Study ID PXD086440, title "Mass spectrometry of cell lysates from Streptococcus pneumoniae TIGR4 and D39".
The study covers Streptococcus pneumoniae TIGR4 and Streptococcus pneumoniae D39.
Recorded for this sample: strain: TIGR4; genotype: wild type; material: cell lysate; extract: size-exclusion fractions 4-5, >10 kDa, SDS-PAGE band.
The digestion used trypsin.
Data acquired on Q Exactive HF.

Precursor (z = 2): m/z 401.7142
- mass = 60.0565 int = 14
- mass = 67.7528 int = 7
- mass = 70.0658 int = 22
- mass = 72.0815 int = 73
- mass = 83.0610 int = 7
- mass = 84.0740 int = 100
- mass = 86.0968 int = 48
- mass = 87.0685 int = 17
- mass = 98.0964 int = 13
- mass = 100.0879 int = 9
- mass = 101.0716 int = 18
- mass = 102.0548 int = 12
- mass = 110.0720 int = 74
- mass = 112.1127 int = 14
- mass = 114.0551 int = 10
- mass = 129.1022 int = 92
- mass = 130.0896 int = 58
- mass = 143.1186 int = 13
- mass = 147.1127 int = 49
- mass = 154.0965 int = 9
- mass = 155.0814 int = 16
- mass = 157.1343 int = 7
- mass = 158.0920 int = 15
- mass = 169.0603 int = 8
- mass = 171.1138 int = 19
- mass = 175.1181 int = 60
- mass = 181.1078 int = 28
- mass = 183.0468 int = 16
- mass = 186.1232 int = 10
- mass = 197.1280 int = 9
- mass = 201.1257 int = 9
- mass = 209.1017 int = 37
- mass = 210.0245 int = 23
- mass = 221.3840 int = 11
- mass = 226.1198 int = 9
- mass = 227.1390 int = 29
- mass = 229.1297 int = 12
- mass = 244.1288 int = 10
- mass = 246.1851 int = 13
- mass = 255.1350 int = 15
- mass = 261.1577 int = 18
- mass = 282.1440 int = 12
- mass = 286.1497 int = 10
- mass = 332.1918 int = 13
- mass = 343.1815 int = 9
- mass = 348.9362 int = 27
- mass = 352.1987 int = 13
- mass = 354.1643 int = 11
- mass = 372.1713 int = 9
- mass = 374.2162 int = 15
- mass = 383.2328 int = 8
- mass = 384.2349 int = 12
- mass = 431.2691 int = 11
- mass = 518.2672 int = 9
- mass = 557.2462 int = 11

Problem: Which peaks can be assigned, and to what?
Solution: 147.1127 is y1 | 246.1851 is y2 | 431.2691 is y4 | 209.1017 is b2 | 372.1713 is b3 | 557.2462 is b5 | 129.1022 is y1-H2O | 130.0896 is y1-NH3 | 354.1643 is b3-H2O | 181.1078 is a2 | 72.0815 is immonium V | 110.0720 is immonium H

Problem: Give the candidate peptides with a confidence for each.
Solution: HAYANVK
ID confidence: 85%

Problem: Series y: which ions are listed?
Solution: y1, y2 and y4.

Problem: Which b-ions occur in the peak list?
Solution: b2, b3 and b5.

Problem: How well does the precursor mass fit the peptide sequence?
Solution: The calculated m/z comes out at 401.7139, for an error of +0.6 ppm.